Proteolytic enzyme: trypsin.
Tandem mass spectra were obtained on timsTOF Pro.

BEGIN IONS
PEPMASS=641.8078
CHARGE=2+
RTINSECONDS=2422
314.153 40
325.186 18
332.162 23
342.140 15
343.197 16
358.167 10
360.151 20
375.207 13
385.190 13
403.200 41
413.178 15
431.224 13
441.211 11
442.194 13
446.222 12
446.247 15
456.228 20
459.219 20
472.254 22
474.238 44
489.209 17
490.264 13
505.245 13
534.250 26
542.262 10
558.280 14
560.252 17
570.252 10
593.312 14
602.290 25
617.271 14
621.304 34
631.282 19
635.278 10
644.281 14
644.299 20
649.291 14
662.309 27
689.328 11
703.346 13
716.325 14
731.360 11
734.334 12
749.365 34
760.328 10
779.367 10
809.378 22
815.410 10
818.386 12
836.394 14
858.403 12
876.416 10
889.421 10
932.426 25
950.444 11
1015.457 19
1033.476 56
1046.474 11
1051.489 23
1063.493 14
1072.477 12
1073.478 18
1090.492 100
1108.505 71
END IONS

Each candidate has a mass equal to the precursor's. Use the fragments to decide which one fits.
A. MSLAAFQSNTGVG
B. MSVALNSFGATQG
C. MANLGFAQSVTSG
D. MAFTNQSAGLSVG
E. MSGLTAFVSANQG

The answer is MSLAAFQSNTGVG, option A.

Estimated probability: 0.99
Fragment annotation:
mz,ion
534.250,y6
662.309,y7
809.378,y8
332.162,b3
403.200,b4
474.238,b5
621.304,b6
749.365,b7
836.394,b8
950.444,b9
1051.489,b10
1108.505,b11
644.299,y7-H2O
314.153,b3-H2O
385.190,b4-H2O
456.228,b5-H2O
731.360,b7-H2O
818.386,b8-H2O
932.426,b9-H2O
1033.476,b10-H2O
1090.492,b11-H2O
375.207,a4
593.312,a6
343.197,int(SLAA)
360.151,int(SNTG)